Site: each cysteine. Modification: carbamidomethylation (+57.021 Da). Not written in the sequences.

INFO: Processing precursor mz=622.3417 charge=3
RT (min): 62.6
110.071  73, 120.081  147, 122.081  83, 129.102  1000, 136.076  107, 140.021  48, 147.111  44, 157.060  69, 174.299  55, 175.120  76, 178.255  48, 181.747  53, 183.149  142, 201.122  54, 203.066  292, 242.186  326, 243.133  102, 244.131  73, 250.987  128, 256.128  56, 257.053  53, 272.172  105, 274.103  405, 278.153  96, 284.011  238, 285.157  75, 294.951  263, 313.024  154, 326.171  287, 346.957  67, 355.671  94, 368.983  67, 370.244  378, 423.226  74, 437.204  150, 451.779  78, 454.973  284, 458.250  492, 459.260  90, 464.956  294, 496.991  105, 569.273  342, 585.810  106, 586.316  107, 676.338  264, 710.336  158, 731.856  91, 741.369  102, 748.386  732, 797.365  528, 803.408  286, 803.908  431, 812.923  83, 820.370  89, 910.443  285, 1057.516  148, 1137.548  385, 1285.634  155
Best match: LKQPIDIFLSHDWPR
Conf.: 0.99
Not ruled out: -
Molecular formula: C88H133N23O22 | Error: +2.0 ppm | Explained intensity: 45% | Backbone bonds with an ion: 11 of 14 | Protein's organism: Homo sapiens | Observed mass: 1864.003 Da | Stretches of unproven order: L1-K2, P4-I5, H11-D12
Identified fragments:
| m/z | ion |
|---|---|
| 110.071 | H immonium |
| 120.081 | F immonium |
| 175.120 | y1 |
| 201.122 | LS internal |
| 242.186 | b2 |
| 272.172 | y2 |
| 326.171 | PID internal |
| 355.671 | y5 2+ |
| 370.244 | b3 |
| 458.250 | y3 |
| 585.810 | y9 2+ |
| 586.316 | y9 2+ isotope |
| 710.336 | y5 |
| 748.386 | y12 2+ |
| 797.365 | y6 |
| 803.408 | y13-H2O 2+ |
| 803.908 | y13-NH3 2+ |
| 910.443 | y7 |
| 1057.516 | y8 |
| 1285.634 | y10 |

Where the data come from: The sample is from Homo sapiens. Precursor fragmentation: HCD.